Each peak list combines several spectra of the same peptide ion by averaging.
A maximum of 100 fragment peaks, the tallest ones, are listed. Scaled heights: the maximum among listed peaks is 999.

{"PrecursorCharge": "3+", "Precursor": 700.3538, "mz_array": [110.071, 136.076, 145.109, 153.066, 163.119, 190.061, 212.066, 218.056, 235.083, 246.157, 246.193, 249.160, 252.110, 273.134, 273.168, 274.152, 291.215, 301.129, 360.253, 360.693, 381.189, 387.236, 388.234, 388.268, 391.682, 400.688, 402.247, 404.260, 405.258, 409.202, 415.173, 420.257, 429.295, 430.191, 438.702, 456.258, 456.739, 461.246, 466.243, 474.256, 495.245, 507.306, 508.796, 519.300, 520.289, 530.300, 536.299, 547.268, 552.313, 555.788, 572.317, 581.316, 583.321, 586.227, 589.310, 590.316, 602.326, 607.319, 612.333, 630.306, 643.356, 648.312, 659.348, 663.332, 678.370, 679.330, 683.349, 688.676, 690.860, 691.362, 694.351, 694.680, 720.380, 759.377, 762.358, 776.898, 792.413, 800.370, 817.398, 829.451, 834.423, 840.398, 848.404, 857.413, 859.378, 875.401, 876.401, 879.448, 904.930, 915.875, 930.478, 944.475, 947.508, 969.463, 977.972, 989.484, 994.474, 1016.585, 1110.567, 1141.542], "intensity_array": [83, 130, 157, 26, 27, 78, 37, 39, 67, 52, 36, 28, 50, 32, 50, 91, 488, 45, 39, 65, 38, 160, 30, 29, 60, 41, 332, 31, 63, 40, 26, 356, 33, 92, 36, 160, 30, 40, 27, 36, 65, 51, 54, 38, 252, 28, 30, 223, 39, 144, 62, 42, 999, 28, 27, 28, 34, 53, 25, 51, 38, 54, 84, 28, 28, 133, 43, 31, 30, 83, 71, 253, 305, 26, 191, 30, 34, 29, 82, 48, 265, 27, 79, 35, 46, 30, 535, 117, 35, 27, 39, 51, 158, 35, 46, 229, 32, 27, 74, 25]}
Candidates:
* [iTRAQ4plex]-ELC[Carbamidomethyl]TNNIYLNHYEK[iTRAQ4plex] (99%)
PTMs: an iTRAQ 4-plex tag on the N-terminus, carbamidomethylation on C3 and an iTRAQ 4-plex tag on K14
Intensity explained: 67%
Ions assigned: 583.32 y3 | 876.40 b6 | 291.22 y1 | 420.26 y2 | 402.25 y2-18 | 720.38 y4 | 834.42 y5 | 694.68 precursor-17^3+ | 989.48 b7 | 547.27 b3 | 762.36 b5 | 387.24 b2 | 947.51 y6 | 145.11 intact tag | 555.79 y7^2+ | 136.08 Imm-Y | 274.15 b1 | 110.07 Imm-H | 817.40 y5-17 | 848.40 y12-17^2+ | 1110.57 y7 | 694.35 precursor-18^3+ | 360.69 y4^2+ | 648.31 b4 | 246.16 a1 | 630.31 b4-18 | 252.11 internal-NH | 859.38 b6-17 | 301.13 internal-HY | 409.20 y5-17^2+ | 930.48 y6-17 | 474.26 y6^2+ | 904.93 b13^2+ | 273.13 internal-HY-28 | 776.90 y11^2+ | 388.23 b2 iso1 | 840.40 b12^2+ | 415.17 internal-NHY | 612.33 y8^2+

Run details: The sample was sourced from Plasmodium falciparum. Fragmentation was done with HCD.